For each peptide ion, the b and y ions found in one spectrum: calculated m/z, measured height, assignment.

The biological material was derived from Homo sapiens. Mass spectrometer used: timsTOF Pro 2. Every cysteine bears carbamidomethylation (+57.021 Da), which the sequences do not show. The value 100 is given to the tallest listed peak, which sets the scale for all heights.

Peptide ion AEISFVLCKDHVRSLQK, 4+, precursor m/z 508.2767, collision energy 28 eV
434.262 70 = y7++
491.775 47 = y8++
631.389 37 = y5
635.838 45 = y10++
692.380 39 = y11++
730.457 63 = y6
741.914 55 = y12++
815.448 62 = y13++
858.964 100 = y14++
867.516 39 = y7
982.543 36 = y8
1110.638 31 = y9
1270.668 10 = y10

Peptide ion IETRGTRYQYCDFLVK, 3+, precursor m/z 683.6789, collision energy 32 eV
359.265 45 = y3
506.334 7 = y4
621.361 47 = y5
746.866 62 = y11++
772.352 78 = b12++
775.377 54 = y12++
845.886 67 = b13++
902.428 80 = b14++
903.951 78 = y14++
944.455 42 = y7
951.962 100 = b15++

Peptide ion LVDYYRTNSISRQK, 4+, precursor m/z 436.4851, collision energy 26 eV
328.187 27 = b3
431.272 54 = y3
518.305 51 = y4
545.310 54 = y9++
626.841 68 = y10++
631.389 26 = y5
654.313 45 = b5
708.373 61 = y11++
718.421 39 = y6
765.887 100 = y12++
815.421 49 = y13++
832.464 19 = y7
933.511 52 = y8

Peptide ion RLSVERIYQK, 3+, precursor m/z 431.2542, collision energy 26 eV
270.192 29 = b2
354.214 33 = y5++
357.224 89 = b3
371.222 77 = b6++
427.764 32 = b7++
438.235 20 = y3
456.293 61 = b4
509.296 100 = b8++
551.319 33 = y4
568.327 35 = y9++
573.325 78 = b9++
585.336 57 = b5
707.420 28 = y5
741.437 34 = b6
836.462 27 = y6
1017.584 21 = b8
1022.563 33 = y8
1135.647 14 = y9

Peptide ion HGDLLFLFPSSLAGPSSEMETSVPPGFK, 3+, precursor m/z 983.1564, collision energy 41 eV
351.203 52 = y3
423.199 31 = b4
448.255 4 = y4
520.782 46 = b9++
536.283 25 = b5
545.308 100 = y5
546.773 26 = y10++
564.298 46 = b10++
644.377 40 = y6
683.351 39 = b6
699.874 46 = b13++
731.409 35 = y7
746.853 38 = y14++
775.364 61 = y15++
796.435 46 = b7
810.882 32 = y16++
820.428 27 = b16++
832.456 20 = y8
867.424 39 = y17++
928.465 31 = b18++
943.504 33 = b8
961.499 30 = y9
993.985 41 = b19++
1002.983 44 = y20++
1058.506 36 = b20++
1076.517 3 = y21++
1092.539 29 = y10
1109.030 19 = b21++
1127.588 21 = b10
1206.593 37 = y23++
1214.620 21 = b11
1221.582 22 = y11
1308.614 50 = y12
1319.677 24 = y25++
1327.704 4 = b12
1398.742 3 = b13
1455.763 24 = b14
1492.699 22 = y14
1549.720 25 = y15
1620.757 25 = y16

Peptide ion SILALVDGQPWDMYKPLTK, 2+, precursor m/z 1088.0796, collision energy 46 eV
314.207 69 = b3
385.245 75 = b4
458.297 61 = y4
498.329 72 = b5
586.392 7 = y5
597.397 72 = b6
712.424 59 = b7
769.445 57 = b8
880.496 36 = y7
897.504 30 = b9
1278.655 79 = y10
1406.714 18 = y11
1463.735 20 = y12
1578.762 100 = y13
1589.767 37 = b14
1677.831 26 = y14

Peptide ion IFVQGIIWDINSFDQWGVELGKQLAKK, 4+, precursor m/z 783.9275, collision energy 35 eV
261.160 80 = b2
346.245 88 = y3
360.228 54 = b3
488.287 64 = b4
545.308 36 = b5
557.353 78 = y10++
585.864 59 = y11++
587.388 54 = y5
658.392 72 = b6
771.476 62 = b7
772.504 45 = y7
800.446 77 = y14++
873.981 55 = y15++
885.588 46 = y8
917.497 43 = y16++
957.556 35 = b8
974.518 75 = y17++
1014.631 38 = y9
1031.060 100 = y18++
1072.583 42 = b9
1088.573 62 = y19++
1170.720 41 = y11
1181.613 98 = y20++
1185.667 42 = b10
1238.155 33 = y21++
1356.800 61 = y12
1484.858 25 = y13

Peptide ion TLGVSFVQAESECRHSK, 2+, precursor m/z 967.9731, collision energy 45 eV
272.160 37 = b3
704.398 100 = b7
832.456 40 = b8
1032.453 21 = y8
1231.548 41 = y10
1330.617 68 = y11

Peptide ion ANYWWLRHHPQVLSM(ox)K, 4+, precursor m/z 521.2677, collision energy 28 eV
381.180 27 = y3
409.726 100 = y7++
478.255 41 = y8++
494.264 16 = y4
564.280 44 = b8++
593.333 29 = y5
681.336 21 = b10++
681.377 16 = y11++
721.391 30 = y6
774.417 36 = y12++
818.444 18 = y7
867.456 33 = y13++

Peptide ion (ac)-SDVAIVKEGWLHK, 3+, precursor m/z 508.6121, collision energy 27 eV
284.172 28 = y2
344.145 42 = b3
415.182 38 = b4
449.251 44 = y7++
498.785 27 = y8++
555.327 44 = y9++
590.846 100 = y10++
640.357 23 = y5
640.380 43 = y11++
697.893 30 = y12++
755.430 29 = b7
769.399 6 = y6
897.494 48 = y7
996.562 36 = y8
1109.647 7 = y9

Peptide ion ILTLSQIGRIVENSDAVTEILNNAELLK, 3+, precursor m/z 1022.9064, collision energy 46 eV
373.281 65 = y3
502.324 42 = y4
528.339 44 = b5
573.361 32 = y5
597.882 61 = b11++
629.356 100 = y11++
662.403 66 = b12++
687.404 63 = y6
719.425 47 = b13++
762.941 61 = b14++
769.482 66 = b7
801.446 61 = y7
815.438 43 = y15++
820.454 65 = b15++
855.973 59 = b16++
872.460 86 = y16++
905.507 53 = b17++
914.531 85 = y8
956.031 61 = b18++
982.604 21 = b9
1020.552 69 = b19++
1027.615 21 = y9
1043.057 66 = y19++
1077.094 69 = b20++
1095.688 25 = b10
1149.619 52 = y21++
1156.657 38 = y10
1194.757 52 = b11
1206.161 71 = y22++
1257.705 32 = y11
1270.190 78 = y23++
1283.198 39 = b24++
1347.719 39 = b25++
1356.773 21 = y12
1404.261 22 = b26++
1420.772 43 = y26++
1437.842 40 = b13
1524.874 46 = b14

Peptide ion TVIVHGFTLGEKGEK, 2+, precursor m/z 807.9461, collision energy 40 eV
333.177 95 = y3
413.276 41 = b4
550.335 70 = b5
590.314 87 = y5
607.356 66 = b6
647.336 77 = y6
754.425 88 = b7
760.420 64 = y7
861.468 66 = y8
968.556 20 = b9
1065.557 72 = y10
1154.620 59 = b11
1202.616 38 = y11
1282.715 47 = b12
1339.737 100 = b13

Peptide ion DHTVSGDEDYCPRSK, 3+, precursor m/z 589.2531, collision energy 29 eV
324.168 82 = y5++
354.141 51 = b3
405.700 100 = y6++
487.299 77 = y4
527.735 56 = y8++
540.241 72 = b5
560.215 67 = b10++
597.263 47 = b6
613.759 80 = y10++
647.329 57 = y5
657.275 77 = y11++
706.809 95 = y12++
712.290 37 = b7
757.333 93 = y13++
810.393 41 = y6
841.332 46 = b8
925.420 30 = y7
956.359 79 = b9
1313.543 15 = y11